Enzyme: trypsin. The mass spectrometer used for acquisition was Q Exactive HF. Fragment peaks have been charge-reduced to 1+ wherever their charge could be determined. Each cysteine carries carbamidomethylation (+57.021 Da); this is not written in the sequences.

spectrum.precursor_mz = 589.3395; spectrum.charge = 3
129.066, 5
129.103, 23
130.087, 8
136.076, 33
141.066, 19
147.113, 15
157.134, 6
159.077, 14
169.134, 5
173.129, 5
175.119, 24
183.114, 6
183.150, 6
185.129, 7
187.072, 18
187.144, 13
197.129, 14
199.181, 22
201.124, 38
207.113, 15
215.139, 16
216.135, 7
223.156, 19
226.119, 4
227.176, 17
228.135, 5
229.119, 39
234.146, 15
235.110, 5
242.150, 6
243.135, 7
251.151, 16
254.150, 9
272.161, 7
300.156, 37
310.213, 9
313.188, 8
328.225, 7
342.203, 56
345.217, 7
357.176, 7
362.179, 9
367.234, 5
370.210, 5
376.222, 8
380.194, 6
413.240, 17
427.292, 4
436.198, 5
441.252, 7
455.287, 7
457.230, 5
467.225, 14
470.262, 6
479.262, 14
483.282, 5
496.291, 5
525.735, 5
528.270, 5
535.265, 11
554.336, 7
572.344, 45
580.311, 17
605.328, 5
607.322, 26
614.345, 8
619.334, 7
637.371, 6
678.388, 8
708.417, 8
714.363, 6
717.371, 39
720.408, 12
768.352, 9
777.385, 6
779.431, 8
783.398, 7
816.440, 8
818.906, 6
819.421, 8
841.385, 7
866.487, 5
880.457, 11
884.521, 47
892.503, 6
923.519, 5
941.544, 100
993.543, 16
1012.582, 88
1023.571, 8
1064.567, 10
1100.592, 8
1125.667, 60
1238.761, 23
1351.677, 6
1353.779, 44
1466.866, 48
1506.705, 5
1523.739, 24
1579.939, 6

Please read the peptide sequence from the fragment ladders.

A precursor at m/z 589.3395 with charge 3+ means a neutral mass of 1764.997 Da.

y series from the C-terminal end, starting value H2O + H+ (19.018):
y1 147.113: +128.095 = K
y2 234.146: +87.033 = S
y4 376.222: +142.076 = maybe A + A
y6 572.344: +196.122 = possibly P + V
y(n) 884.521: +312.177 = residues not identified by this step
y(n) 941.544: +57.023 = G
y(n) 1012.582: +71.038 = A
y(n) 1125.667: +113.085 = L/I
y(n) 1238.761: +113.094 = L/I
y(n) 1353.779: +115.018 = D
y(n) 1466.866: +113.087 = L/I
y(n) 1579.939: +113.073 = L/I
From: last y ion; to: whole peptide (MH+); difference: 186.06 = possibly W, or A + D, or E + G

The b-ion series, read from the N-terminus, with a start of 1.007 (one proton):
b(n) 187.072: +186.065 = possibly W, or A + D, or E + G
b(n) 300.156: +113.084 = L/I
b(n) 413.240: +113.084 = L/I
b(n) 528.270: +115.030 = D

What the steps support is [186.065]LLDLLAG[312.177][196.122][142.076]SK; they leave the rest open. Read L as L or I.

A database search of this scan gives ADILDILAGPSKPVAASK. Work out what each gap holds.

186.065: AD, 186.064 by calculation
312.177: PSK, 312.180 by calculation
196.122: PV, 196.121 by calculation
142.076: AA, 142.074 by calculation
Whole peptide: calculated 1764.999 Da, measured 1764.997.

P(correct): 0.99
Peak annotations: {"147.113": "y1", "234.146": "y2", "376.222": "y4", "572.344": "y6", "884.521": "y9", "941.544": "y10", "1012.582": "y11", "1125.667": "y12", "1238.761": "y13", "1353.779": "y14", "1466.866": "y15", "1579.939": "y16", "187.072": "b2", "300.156": "b3", "413.240": "b4", "528.270": "b5", "129.103": "y1-H2O", "130.087": "y1-NH3", "216.135": "y2-H2O", "554.336": "y6-H2O", "159.077": "a2", "272.161": "a3", "129.066": "internal AG", "157.134": "internal LA-CO", "169.134": "internal PV-CO", "185.129": "internal LA", "197.129": "internal PV", "199.181": "internal IL-CO", "201.124": "internal DI-CO", "226.119": "internal AGP", "227.176": "internal IL", "229.119": "internal DI", "242.150": "internal LAG", "313.188": "internal PSK", "342.203": "internal DIL", "370.210": "internal GPSK", "455.287": "internal ILDI", "457.230": "internal DILD"}